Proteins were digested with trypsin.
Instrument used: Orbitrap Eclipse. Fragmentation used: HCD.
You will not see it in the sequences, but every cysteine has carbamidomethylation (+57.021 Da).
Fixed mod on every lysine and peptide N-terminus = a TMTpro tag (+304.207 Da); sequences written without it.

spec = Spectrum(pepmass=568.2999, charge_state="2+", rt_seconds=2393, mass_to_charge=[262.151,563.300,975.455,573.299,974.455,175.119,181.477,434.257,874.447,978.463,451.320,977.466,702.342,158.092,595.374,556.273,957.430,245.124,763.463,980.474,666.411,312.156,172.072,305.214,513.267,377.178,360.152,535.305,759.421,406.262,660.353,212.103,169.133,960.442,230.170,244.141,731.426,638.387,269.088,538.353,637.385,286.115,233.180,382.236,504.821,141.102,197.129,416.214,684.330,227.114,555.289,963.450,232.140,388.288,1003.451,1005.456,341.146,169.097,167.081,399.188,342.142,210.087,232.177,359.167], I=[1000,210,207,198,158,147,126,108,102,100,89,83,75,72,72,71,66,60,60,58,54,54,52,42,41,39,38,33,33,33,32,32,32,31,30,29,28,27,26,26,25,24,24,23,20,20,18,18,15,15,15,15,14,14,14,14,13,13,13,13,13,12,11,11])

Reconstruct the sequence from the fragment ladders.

The neutral mass of the precursor (m/z 568.2999, 2+) is 1134.585 Da.

y series | from C-terminus | start H2O + H+ (19.018):
y1 175.119: +156.101 = R
y2 262.151: +87.032 = S
y3 377.178: +115.027 = D
y5 573.299: +196.121 = a gap (could be P + V, in either order)
y6 702.342: +129.043 = E
The last y ion falls 433.25 short of MH+, which corresponds to E with the terminal +304.21

The b ladder begins at 1.007 (a proton) and is read from the N-terminus:
b1 434.257: +433.250 = E with the terminal +304.21
b2 563.300: +129.043 = E
b3 660.353: +97.053 = P
b4 759.421: +99.068 = V
b5 874.447: +115.026 = D
The gap from the last b ion to the whole peptide (MH+, less water) is 243.13, which corresponds to a gap (could be R + S, in either order)

The match is EEPVDSR (calculated mass 1134.584 Da).

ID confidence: almost certain
Explained peaks:
158.092	y1-17
169.133	internal PV-28
175.119	y1
197.129	internal PV
244.141	y2-18
245.124	y2-17
262.151	y2
305.214	whole tag
312.156	internal PVD
359.167	y3-18
360.152	y3-17
377.178	y3
399.188	internal PVDS
406.262	a1
434.257	b1
535.305	a2
555.289	y5-18
556.273	y5-17
563.300	b2
573.299	y5
660.353	b3
684.330	y6-18
702.342	y6
731.426	a4
759.421	b4
874.447	b5